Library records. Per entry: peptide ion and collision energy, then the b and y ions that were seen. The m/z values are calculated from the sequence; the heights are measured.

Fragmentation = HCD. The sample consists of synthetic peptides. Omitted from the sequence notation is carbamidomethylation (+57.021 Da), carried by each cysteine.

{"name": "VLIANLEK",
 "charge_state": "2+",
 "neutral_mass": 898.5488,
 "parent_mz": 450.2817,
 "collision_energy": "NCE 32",
 "mass_to_charge": [147.113, 213.160, 276.155, 326.244, 344.205, 389.239, 503.282, 574.320, 687.404, 800.488],
 "int": [40, 320, 90, 20, 10, 110, 140, 519, 999, 250],
 "annotation": ["y1", "b2", "y2", "b3", "y6²⁺", "y3", "y4", "y5", "y6", "y7"]}

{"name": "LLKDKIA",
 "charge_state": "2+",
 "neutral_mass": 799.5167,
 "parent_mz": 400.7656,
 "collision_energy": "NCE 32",
 "mass_to_charge": [203.139, 227.175, 287.682, 299.700, 331.234, 355.270, 356.242, 446.261, 470.297, 574.356, 598.392, 687.440, 711.476],
 "int": [120, 180, 120, 50, 190, 40, 90, 290, 170, 999, 430, 310, 20],
 "annotation": ["y2", "b2", "y5²⁺", "b5²⁺", "y3", "b3", "b6²⁺", "y4", "b4", "y5", "b5", "y6", "b6"]}

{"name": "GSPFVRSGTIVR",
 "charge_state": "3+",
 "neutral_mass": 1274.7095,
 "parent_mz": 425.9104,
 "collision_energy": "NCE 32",
 "mass_to_charge": [145.061, 175.119, 274.187, 387.271, 394.741, 444.275, 517.809, 545.341, 566.335, 632.373],
 "int": [60, 110, 20, 20, 30, 340, 999, 20, 589, 50],
 "annotation": ["b2", "y1", "y2", "y3", "y7²⁺", "y8²⁺", "y9²⁺", "y5", "y10²⁺", "y6"]}

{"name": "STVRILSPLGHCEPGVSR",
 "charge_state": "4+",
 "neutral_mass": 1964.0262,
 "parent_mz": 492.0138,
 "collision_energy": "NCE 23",
 "mass_to_charge": [189.087, 258.150, 262.151, 279.174, 335.716, 361.219, 379.232, 402.687, 403.533, 418.241, 427.758, 432.544, 444.257, 471.217, 499.727, 515.294, 556.269, 557.341, 559.967, 592.989, 604.796, 626.672, 648.312, 670.425, 704.854, 725.877, 757.457, 804.367],
 "int": [100, 90, 20, 40, 80, 80, 140, 10, 519, 40, 20, 90, 50, 50, 160, 190, 120, 170, 60, 629, 999, 140, 480, 150, 20, 40, 200, 40],
 "annotation": ["b2", "y5²⁺", "y2", "b5²⁺", "b6²⁺", "y3", "b7²⁺", "y7²⁺", "y11³⁺", "y4", "b8²⁺", "y12³⁺", "b4", "y8²⁺", "y9²⁺", "y5", "y10²⁺", "b5", "y15³⁺", "y16³⁺", "y11²⁺", "y17³⁺", "y12²⁺", "b6", "y13²⁺", "b13²⁺", "b7", "y7"]}

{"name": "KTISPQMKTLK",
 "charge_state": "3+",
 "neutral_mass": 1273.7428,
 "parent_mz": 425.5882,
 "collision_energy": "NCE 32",
 "mass_to_charge": [147.113, 230.150, 260.197, 264.163, 343.234, 361.245, 374.723, 423.249, 430.266, 457.760, 466.765, 489.340, 508.284, 527.319, 564.826, 573.831, 620.380, 655.377, 748.439, 786.418, 845.491, 914.513, 932.523],
 "int": [579, 80, 180, 20, 180, 320, 20, 999, 300, 100, 599, 280, 20, 100, 60, 100, 480, 60, 180, 140, 500, 60, 420],
 "annotation": ["y1", "b2", "y2", "b5²⁺", "b3", "y3", "y6²⁺", "y7²⁺", "b4", "b8²⁺", "y8²⁺", "y4", "b9²⁺", "b5", "b10²⁺", "y10²⁺", "y5", "b6", "y6", "b7", "y7", "b8", "y8"]}

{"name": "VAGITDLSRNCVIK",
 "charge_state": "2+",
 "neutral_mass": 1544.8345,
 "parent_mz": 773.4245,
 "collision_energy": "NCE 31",
 "mass_to_charge": [147.113, 171.113, 228.134, 260.197, 341.218, 359.265, 442.266, 495.282, 514.280, 519.296, 552.795, 557.293, 594.296, 603.319, 633.339, 643.830, 659.861, 670.377, 688.372, 700.372, 723.890, 757.409, 789.440, 876.472, 913.510, 989.556, 1027.553, 1104.583, 1187.584, 1205.631, 1286.652, 1318.715, 1375.736, 1399.736, 1446.773],
 "int": [739, 500, 969, 719, 260, 100, 70, 140, 30, 60, 50, 140, 579, 290, 70, 140, 160, 60, 819, 30, 709, 20, 90, 280, 90, 440, 100, 330, 340, 999, 629, 60, 240, 450, 60],
 "annotation": ["y1", "b2", "b3", "y2", "b4", "y3", "b5", "y8²⁺", "b10²⁺", "y4", "y9²⁺", "b6", "b11²⁺", "y10²⁺", "y5", "b12²⁺", "y11²⁺", "b7", "y12²⁺", "b13²⁺", "y13²⁺", "b8", "y6", "y7", "b9", "y8", "b10", "y9", "b11", "y10", "b12", "y11", "y12", "b13", "y13"]}

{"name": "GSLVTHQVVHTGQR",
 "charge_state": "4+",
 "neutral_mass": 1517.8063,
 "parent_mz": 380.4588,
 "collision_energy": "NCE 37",
 "mass_to_charge": [145.061, 175.119, 299.656, 354.525, 360.199, 388.207, 461.247, 462.754, 531.284, 598.306, 697.374, 796.442, 924.501],
 "int": [220, 390, 220, 230, 490, 130, 999, 40, 150, 589, 509, 470, 470],
 "annotation": ["b2", "y1", "y5²⁺", "y9³⁺", "y3", "y10³⁺", "y4", "y8²⁺", "y9²⁺", "y5", "y6", "y7", "y8"]}

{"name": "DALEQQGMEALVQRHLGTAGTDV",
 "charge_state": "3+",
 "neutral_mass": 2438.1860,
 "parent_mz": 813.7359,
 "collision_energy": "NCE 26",
 "mass_to_charge": [118.086, 187.071, 233.113, 300.155, 391.182, 429.198, 462.219, 557.257, 563.267, 620.289, 627.333, 683.875, 685.315, 719.394, 733.373, 783.915, 785.388, 849.436, 853.918, 870.432, 877.946, 938.970, 941.976, 989.494, 1006.005, 1026.533, 1070.526, 1104.047, 1127.068, 1154.591, 1161.561, 1253.660],
 "int": [80, 500, 100, 500, 20, 250, 30, 70, 20, 90, 20, 40, 50, 100, 40, 100, 30, 70, 40, 40, 929, 100, 609, 40, 809, 40, 999, 40, 190, 60, 40, 20],
 "annotation": ["y1", "b2", "y2", "b3", "y4", "b4", "y5", "b5", "y6", "y7", "y12²⁺", "y13²⁺", "b6", "y14²⁺", "y8", "y15²⁺", "b14²⁺", "y16²⁺", "b15²⁺", "y9", "y17²⁺", "b17²⁺", "y18²⁺", "b18²⁺", "y19²⁺", "y10", "y20²⁺", "b21²⁺", "y21²⁺", "y11", "b22²⁺", "y12"]}

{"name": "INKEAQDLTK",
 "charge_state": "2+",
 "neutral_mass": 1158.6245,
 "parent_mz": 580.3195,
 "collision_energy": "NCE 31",
 "mass_to_charge": [147.113, 228.134, 248.160, 356.229, 361.245, 466.756, 476.271, 485.272, 507.267, 523.777, 556.309, 604.330, 675.367, 684.367, 799.394, 804.410, 912.479, 932.505, 1013.526, 1046.548],
 "int": [182, 227, 204, 68, 159, 704, 91, 159, 45, 999, 45, 136, 477, 45, 114, 885, 68, 636, 45, 159],
 "annotation": ["y1", "b2", "y2", "b3", "y3", "y8²⁺", "y4", "b4", "b9²⁺", "y9²⁺", "b5", "y5", "y6", "b6", "b7", "y7", "b8", "y8", "b9", "y9"]}

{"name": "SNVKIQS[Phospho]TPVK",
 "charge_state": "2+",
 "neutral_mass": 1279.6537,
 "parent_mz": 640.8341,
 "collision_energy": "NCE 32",
 "mass_to_charge": [147.113, 202.082, 246.181, 301.151, 343.234, 429.246, 444.282, 490.762, 540.297, 542.330, 670.388, 852.423, 980.518],
 "int": [370, 999, 50, 340, 380, 80, 170, 70, 90, 280, 50, 120, 90],
 "annotation": ["y1", "b2", "y2", "b3", "y3", "b4", "y4", "y8²⁺", "y9²⁺", "b5", "b6", "y7", "y8"]}

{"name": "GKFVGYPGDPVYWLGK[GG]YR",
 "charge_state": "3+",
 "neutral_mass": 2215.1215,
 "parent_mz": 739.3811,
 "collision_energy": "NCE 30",
 "mass_to_charge": [175.119, 186.124, 333.192, 338.182, 375.716, 432.261, 461.227, 468.756, 489.282, 509.753, 550.288, 580.320, 637.342, 640.819, 648.348, 652.345, 733.859, 734.373, 749.398, 750.426, 782.899, 806.420, 864.431, 921.446, 936.505, 1018.499, 1099.568, 1117.568, 1198.637, 1280.631, 1295.690, 1466.710, 1467.738, 1564.791],
 "int": [50, 80, 40, 60, 40, 70, 30, 30, 20, 30, 40, 70, 999, 10, 50, 260, 10, 10, 10, 609, 140, 10, 20, 230, 480, 30, 360, 180, 20, 90, 50, 10, 20, 10],
 "annotation": ["y1", "b2", "b3", "y2", "y5²⁺", "b4", "b9²⁺", "y6²⁺", "b5", "b10²⁺", "y7²⁺", "y3", "y4", "b12²⁺", "y9²⁺", "b6", "b13²⁺", "y11²⁺", "b7", "y5", "y12²⁺", "b8", "y13²⁺", "b9", "y6", "b10", "y7", "b11", "y8", "b12", "y9", "b13", "y11", "y12"]}

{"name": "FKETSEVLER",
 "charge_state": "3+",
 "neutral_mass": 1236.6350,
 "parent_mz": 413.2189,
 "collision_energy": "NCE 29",
 "mass_to_charge": [175.119, 209.126, 258.661, 276.171, 304.162, 361.671, 405.213, 417.246, 506.261, 516.314, 545.791, 593.293, 645.357, 722.336, 732.389, 821.404, 833.436, 962.479],
 "int": [290, 60, 30, 60, 350, 30, 50, 999, 40, 430, 20, 50, 100, 150, 20, 30, 10, 10],
 "annotation": ["y1", "y3²⁺", "y4²⁺", "b2", "y2", "b6²⁺", "b3", "y3", "b4", "y4", "y9²⁺", "b5", "y5", "b6", "y6", "b7", "y7", "y8"]}

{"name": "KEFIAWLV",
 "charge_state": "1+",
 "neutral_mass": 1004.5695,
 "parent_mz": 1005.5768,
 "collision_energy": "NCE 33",
 "mass_to_charge": [118.086, 258.145, 405.213, 518.297, 589.334, 775.414, 888.498],
 "int": [70, 390, 480, 819, 919, 999, 829],
 "annotation": ["y1", "b2", "b3", "b4", "b5", "b6", "b7"]}

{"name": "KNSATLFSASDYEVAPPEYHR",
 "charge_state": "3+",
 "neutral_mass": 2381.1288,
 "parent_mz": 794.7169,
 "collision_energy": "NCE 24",
 "mass_to_charge": [175.119, 351.172, 399.698, 435.217, 475.241, 561.775, 615.346, 643.307, 701.337, 707.828, 757.362, 762.414, 792.881, 798.389, 849.446, 869.426, 920.484, 968.495, 1097.537, 1122.543, 1414.649],
 "int": [55, 28, 638, 83, 28, 28, 83, 28, 139, 166, 55, 83, 28, 999, 28, 305, 28, 111, 28, 83, 28],
 "annotation": ["y1", "y5²⁺", "y6²⁺", "y7²⁺", "y3", "b11²⁺", "b6", "b12²⁺", "y5", "b13²⁺", "b14²⁺", "b7", "b15²⁺", "y6", "b8", "y7", "b9", "y8", "y9", "b11", "b13"]}